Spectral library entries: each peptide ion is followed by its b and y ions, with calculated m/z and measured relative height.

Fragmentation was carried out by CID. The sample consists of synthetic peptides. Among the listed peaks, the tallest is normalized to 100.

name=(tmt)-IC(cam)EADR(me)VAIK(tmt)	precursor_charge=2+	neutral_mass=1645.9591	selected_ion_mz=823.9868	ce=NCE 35
#m/z|norm. int. (%)|assignment
343.254|29|b1
376.276|61|y1
415.295|100|y5 2+
472.808|9|y6 2+
489.360|33|y2
494.758|1|b6 2+
503.285|16|b2
508.327|29|y7 2+
544.292|4|b7 2+
560.397|43|y3
572.848|5|y8 2+
579.811|21|b8 2+
632.328|38|b3
636.353|23|b9 2+
652.863|5|y9 2+
659.465|44|y4
703.365|11|b4
818.392|85|b5
829.582|75|y5
944.609|3|y6
988.508|10|b6
1015.646|34|y7
1087.577|12|b7
1144.689|8|y8
1158.614|18|b8
1271.698|52|b9
1304.719|17|y9
//

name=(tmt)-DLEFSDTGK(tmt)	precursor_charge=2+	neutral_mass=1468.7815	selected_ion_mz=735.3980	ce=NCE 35
#m/z|norm. int. (%)|assignment
345.197|30|b1
376.276|8|y1
433.297|11|y2
458.281|13|b2
534.345|100|y3
587.324|52|b3
649.372|11|y4
821.424|6|b5
883.472|40|y6
936.451|81|b6
1012.515|19|y7
1037.499|5|b7
1094.520|4|b8
1125.599|22|y8
//

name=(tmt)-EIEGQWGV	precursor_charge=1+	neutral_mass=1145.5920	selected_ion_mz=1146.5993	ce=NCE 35
#m/z|norm. int. (%)|assignment
359.213|18|b1
472.297|24|b2
601.339|59|b3
658.361|24|b4
675.310|24|y6
786.419|100|b5
788.394|8|y7
972.499|37|b6
1029.520|13|b7
//

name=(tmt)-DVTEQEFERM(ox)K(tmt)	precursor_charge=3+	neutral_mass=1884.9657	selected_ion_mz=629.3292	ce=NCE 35
#m/z|norm. int. (%)|assignment
340.210|20|y3 2+
345.197|30|b1
376.276|31|y1
404.731|2|y4 2+
444.266|16|b2
478.265|43|y5 2+
523.311|18|y2
542.787|2|y6 2+
545.313|21|b3
606.816|31|y7 2+
671.337|4|y8 2+
674.356|100|b4
679.412|2|y3
682.338|48|b9 2+
721.861|13|y9 2+
755.856|9|b10 2+
771.395|47|y10 2+
802.414|28|b5
931.457|79|b6
1078.525|8|b7
1207.568|29|b8
//

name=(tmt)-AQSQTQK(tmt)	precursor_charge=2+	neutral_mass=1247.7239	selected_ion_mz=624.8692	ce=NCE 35
#m/z|norm. int. (%)|assignment
301.207|65|b1
367.224|2|y4 2+
376.276|73|y1
410.740|1|y5 2+
429.266|80|b2
474.769|2|y6 2+
504.334|46|y2
516.298|40|b3
605.382|85|y3
644.357|41|b4
733.441|49|y4
745.404|30|b5
820.473|100|y5
873.463|50|b6
948.531|71|y6
//

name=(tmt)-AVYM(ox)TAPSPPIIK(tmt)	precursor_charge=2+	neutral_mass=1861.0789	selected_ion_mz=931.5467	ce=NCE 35
#m/z|norm. int. (%)|assignment
301.207|5|b1
376.276|21|y1
400.276|10|b2
489.360|12|y2
563.339|18|b3
602.444|2|y3
699.497|3|y4
710.374|10|b4
731.912|1|y11 2+
796.549|52|y5
811.422|15|b5
882.459|55|b6
883.581|20|y6
979.512|4|b7
980.634|100|y7
1051.671|20|y8
1066.544|16|b8
1152.719|15|y9
1299.754|5|y10
1373.734|3|b11
1462.818|6|y11
1486.818|11|b12
1561.886|2|y12
//

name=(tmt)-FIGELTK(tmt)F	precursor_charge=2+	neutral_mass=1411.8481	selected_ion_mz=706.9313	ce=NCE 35
#m/z|norm. int. (%)|assignment
377.239|20|b1
462.274|4|y6 2+
490.323|14|b2
523.344|8|y2
547.344|5|b3
624.392|100|y3
676.387|19|b4
737.476|12|y4
789.471|9|b5
866.518|4|y5
890.518|4|b6
923.540|26|y6
1036.624|19|y7
//

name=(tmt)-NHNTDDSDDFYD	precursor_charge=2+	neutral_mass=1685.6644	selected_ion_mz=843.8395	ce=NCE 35
#m/z|norm. int. (%)|assignment
297.108|2|y2
444.177|2|y3
463.712|3|b6 2+
481.272|4|b2
507.228|2|b7 2+
564.741|11|b8 2+
595.315|5|b3
622.255|100|b9 2+
674.230|2|y5
696.363|89|b4
761.262|4|y6
777.321|60|b11 2+
811.390|15|b5
876.289|2|y7
926.417|11|b6
991.316|2|y8
1013.449|3|b7
1092.364|1|y9
1128.475|7|b8
1206.407|1|y10
1243.502|9|b9
1390.571|5|b10
//

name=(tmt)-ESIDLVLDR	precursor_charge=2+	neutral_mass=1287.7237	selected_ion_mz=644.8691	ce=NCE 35
#m/z|norm. int. (%)|assignment
290.146|1|y2
359.213|10|b1
403.230|3|y3
446.245|6|b2
502.298|3|y4
559.329|6|b3
615.382|99|y5
674.356|100|b4
730.409|6|y6
787.440|23|b5
843.493|4|y7
886.508|32|b6
930.525|16|y8
999.592|10|b7
1114.619|54|b8
//

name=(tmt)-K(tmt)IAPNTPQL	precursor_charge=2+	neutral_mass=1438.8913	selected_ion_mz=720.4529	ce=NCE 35
#m/z|norm. int. (%)|assignment
260.160|1|y2
357.213|35|y3
434.805|1|b4 2+
458.261|5|y4
491.826|13|b5 2+
542.350|43|b6 2+
587.428|11|b1
590.876|6|b7 2+
654.906|100|b8 2+
669.357|27|y6
700.512|17|b2
740.394|6|y7
771.549|51|b3
853.478|2|y8
982.645|13|b5
1083.693|67|b6
//